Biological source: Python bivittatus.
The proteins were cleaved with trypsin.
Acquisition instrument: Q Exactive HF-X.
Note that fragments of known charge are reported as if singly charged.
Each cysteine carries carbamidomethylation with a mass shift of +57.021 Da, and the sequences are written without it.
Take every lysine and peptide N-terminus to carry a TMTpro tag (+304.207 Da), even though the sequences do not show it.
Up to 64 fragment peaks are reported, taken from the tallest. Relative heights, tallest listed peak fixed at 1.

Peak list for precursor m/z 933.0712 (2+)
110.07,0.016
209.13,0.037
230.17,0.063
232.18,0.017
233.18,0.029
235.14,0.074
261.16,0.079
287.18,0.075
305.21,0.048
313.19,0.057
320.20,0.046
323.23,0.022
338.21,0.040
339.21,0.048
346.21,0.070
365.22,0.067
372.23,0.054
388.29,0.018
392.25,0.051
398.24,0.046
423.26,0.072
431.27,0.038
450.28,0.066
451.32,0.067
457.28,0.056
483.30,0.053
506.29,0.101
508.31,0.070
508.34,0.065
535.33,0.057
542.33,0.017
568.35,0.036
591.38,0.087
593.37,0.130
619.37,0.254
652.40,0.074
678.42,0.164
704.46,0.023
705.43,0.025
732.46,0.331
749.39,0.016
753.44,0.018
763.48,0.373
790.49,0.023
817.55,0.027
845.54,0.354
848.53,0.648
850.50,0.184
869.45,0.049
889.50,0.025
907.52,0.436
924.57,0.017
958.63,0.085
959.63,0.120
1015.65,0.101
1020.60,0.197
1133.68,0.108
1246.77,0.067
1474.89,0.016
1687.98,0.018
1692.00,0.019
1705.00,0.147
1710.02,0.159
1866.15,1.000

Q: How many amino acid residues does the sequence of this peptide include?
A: 13 residues.

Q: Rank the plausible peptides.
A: SNILLLGPTGSGK (confident)

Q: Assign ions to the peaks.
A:
451.32 → y1
508.34 → y2
652.40 → y4
753.44 → y5
850.50 → y6
907.52 → y7
1020.60 → y8
1133.68 → y9
1246.77 → y10
392.25 → b1
506.29 → b2
619.37 → b3
732.46 → b4
845.54 → b5
958.63 → b6
1015.65 → b7
889.50 → y7-H2O
591.38 → a3
704.46 → a4
817.55 → a5
924.57 → prec-NH3++
305.21 → cleaved tag

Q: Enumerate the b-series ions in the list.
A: b1, b2, b3, b4, b5, b6 and b7.

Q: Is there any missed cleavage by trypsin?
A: None were missed.

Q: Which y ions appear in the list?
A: y1, y2, y4, y5, y6, y7, y8, y9 and y10.